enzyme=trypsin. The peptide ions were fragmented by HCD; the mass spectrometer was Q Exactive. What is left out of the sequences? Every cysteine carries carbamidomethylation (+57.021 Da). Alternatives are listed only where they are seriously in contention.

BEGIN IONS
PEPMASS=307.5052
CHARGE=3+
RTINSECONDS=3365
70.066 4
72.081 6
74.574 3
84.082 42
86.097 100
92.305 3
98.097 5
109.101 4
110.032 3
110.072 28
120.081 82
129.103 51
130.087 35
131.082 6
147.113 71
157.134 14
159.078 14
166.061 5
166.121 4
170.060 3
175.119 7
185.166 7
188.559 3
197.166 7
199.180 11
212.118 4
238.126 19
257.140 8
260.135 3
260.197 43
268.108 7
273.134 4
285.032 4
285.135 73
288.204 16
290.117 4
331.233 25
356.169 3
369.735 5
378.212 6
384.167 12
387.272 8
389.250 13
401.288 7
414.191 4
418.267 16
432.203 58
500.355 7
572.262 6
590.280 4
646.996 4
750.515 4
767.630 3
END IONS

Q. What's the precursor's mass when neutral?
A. M = (m/z − 1.00728) × 3 = 919.494 Da.

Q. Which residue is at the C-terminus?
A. That is lysine (K).

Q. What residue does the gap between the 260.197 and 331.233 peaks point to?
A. The gap amounts to 71.036; the matching residue is alanine (A) at residue mass 71.037.

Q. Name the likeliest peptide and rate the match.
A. FHFASALK
Assignment confidence: 99%

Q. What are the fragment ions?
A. immonium L/I = 86.097; immonium F = 120.081; b(2) = 285.135; y(1) = 147.113; b(3) = 432.203; y(1)-H2O = 129.103; y(2) = 260.197; immonium K-NH3 = 84.082; y(1)-NH3 = 130.087; immonium H = 110.072; y(3) = 331.233; y(4) = 418.267; int. AS = 159.078; a(2) = 257.140; y(7)-H2O²⁺ = 378.212; b(5)-H2O = 572.262; int. AS-CO = 131.082; b(3)-H2O = 414.191; y(3)²⁺ = 166.121

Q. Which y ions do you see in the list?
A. y1, y2, y3 and y4.

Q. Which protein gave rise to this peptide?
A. Endoplasmic reticulum transmembrane helix translocase (Atp13a1, Q9EPE9), residues 621 to 628 (shared; other genes: 1).